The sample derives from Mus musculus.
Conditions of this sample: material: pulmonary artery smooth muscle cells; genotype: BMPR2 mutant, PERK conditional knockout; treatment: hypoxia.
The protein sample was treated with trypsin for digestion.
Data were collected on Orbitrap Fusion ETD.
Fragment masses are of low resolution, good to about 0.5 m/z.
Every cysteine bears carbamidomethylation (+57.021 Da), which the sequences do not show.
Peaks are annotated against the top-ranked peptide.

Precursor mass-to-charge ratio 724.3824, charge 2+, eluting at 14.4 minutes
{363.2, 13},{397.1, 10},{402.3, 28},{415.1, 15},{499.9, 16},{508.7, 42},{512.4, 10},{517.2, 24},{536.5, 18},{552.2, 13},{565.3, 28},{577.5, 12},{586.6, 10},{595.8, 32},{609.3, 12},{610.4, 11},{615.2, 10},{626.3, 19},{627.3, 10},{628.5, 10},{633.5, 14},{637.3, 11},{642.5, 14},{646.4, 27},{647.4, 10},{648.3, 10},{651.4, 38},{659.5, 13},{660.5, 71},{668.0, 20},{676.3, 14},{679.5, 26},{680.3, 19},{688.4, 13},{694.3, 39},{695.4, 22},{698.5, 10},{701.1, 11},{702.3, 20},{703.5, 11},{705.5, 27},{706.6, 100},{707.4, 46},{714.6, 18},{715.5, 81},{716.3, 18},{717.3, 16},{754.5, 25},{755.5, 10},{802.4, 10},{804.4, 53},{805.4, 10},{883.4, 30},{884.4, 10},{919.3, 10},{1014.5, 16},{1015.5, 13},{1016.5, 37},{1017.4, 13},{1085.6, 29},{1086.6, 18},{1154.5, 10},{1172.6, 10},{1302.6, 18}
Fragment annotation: 363.2 (y3 +SEK); 565.3 (y5 +MA); 694.3 (y6 +E); 668.0 (y11++); 512.4 (b4); 626.3 (b5 +N); 754.5 (b6 +K); 883.4 (b7 +E); 1014.5 (b8 +M); 1085.6 (b9 +A); 1172.6 (b10 +S); 651.4 (b11++ +E); 676.3 (y6-H2O); 609.3 (b5-NH3); 1154.5 (b10-H2O); 715.5 (precursor-H2O++); 627.3 (b5 isotope); 695.4 (y6 isotope); 755.5 (b6 isotope); 884.4 (b7 isotope); 1015.5 (b8 isotope); 1086.6 (b9 isotope)
Proposed sequence: LRELNKEMASEK, high, 99%
Elemental formula: C60H106N18O21S
Error: +0.1 ppm
Explained intensity: 34%
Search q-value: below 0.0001
Protein: Ribosome-binding protein 1 (Rrbp1, Q99PL5)
Residues: 926-937
Protein's organism: Mus musculus
Precursor neutral mass: 1446.750 Da
Residues whose order the peaks leave open: R2-L4